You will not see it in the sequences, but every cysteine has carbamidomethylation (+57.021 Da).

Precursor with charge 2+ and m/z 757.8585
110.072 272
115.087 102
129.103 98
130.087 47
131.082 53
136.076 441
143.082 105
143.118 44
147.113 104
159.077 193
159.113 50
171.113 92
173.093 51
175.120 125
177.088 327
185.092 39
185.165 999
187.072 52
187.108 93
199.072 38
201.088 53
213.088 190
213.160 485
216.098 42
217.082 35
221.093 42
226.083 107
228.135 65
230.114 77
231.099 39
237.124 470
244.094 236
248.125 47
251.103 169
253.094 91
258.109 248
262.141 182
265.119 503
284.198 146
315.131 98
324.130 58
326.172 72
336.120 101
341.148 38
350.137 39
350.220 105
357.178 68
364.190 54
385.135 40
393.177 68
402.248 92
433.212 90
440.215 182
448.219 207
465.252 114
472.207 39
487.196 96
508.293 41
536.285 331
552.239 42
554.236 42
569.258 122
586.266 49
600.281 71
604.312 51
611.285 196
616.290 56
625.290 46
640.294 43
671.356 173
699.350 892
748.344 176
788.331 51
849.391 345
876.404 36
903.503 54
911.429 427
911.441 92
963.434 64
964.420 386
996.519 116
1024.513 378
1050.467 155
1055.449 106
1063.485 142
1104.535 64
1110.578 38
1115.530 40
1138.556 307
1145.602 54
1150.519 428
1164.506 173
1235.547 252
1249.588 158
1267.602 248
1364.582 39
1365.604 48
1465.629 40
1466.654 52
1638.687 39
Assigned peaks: 110.072 is imm. H, 136.076 is imm. Y, 159.077 is y2-H2O, 173.093 is EA-CO internal, 177.088 is y2, 185.092 is PD-CO internal, 185.165 is a2, 187.072 is DA internal, 201.088 is EA internal, 213.088 is PD internal, 213.160 is b2, 216.098 is NE-CO internal, 226.083 is NE-H2O internal, 228.135 is LN internal, 230.114 is y3-H2O, 244.094 is NE internal, 248.125 is y3, 253.094 is HD internal, 315.131 is NEA internal, 324.130 is HDA internal, 326.172 is PDL internal, 350.137 is DAY internal, 350.220 is b3, 357.178 is LNE internal, 440.215 is PDLN internal, 465.252 is b4, 472.207 is DLNE internal, 487.196 is HDAY internal, 508.293 is a5, 536.285 is b5, 569.258 is PDLNE internal, 640.294 is PDLNEA internal, 671.356 is a6, 699.350 is b6, 911.429 is b8, 996.519 is a9, 1024.513 is b9, 1138.556 is b10, 1249.588 is b11-H2O, 1267.602 is b11
Interpretation: VLHDAYPDLNEASA
Probability correct: 0.99
Also possible: -
Modifications: none | Elemental formula: C66H99N17O24 | Calculated monoisotopic mass: 1513.7049 Da | Precursor mass error: -1.6 ppm | Backbone bonds with an ion: 10 of 13 | Taxon: Streptomyces rimosus | Observed mass: 1513.702 Da | Peptide ends: one end was not made by the enzyme | Order not shown by the fragments: V1-L2, P7-D8, S13-A14

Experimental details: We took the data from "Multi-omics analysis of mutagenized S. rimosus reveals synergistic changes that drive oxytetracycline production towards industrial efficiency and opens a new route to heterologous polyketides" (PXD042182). The sample was prepared from Streptomyces rimosus subsp. rimosus. Recorded for this sample: material: cells. The proteins had been digested by trypsin. Measured on Q Exactive HF. Fragment peaks have been charge-reduced to 1+ wherever their charge could be determined.